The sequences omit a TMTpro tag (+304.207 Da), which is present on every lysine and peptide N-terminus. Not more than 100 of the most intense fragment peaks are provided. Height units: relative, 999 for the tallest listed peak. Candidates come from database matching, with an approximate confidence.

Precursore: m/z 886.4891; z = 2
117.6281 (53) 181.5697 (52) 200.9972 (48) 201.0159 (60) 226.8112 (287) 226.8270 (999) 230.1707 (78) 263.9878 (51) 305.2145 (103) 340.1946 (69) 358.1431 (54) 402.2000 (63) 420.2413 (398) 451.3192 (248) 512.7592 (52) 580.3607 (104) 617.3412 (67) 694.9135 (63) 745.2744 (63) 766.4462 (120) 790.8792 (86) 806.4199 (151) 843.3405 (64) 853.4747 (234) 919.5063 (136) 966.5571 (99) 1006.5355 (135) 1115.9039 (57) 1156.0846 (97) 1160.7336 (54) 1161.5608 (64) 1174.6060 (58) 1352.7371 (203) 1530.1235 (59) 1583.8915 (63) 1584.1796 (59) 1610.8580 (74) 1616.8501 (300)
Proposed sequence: DGETVISWEK - 99%
Modified residues: only the fixed ones | Elemental formula: C67[13C]14H128N14[15N]4O25 | Precursor error: -0.7 ppm | Explained intensity: 40% | Bond coverage: 6 of 9 | Measured neutral mass: 1770.964 Da
Peak identities: 451.3192: y1, 580.3607: y2, 766.4462: y3, 853.4747: y4, 966.5571: y5, 1352.7371: y9, 420.2413: b1, 806.4199: b5, 919.5063: b6, 1006.5355: b7, 1174.6060: b8-H2O, 305.2145: tag ion

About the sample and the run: enzyme=trypsin. Instrument | Orbitrap Fusion Lumos.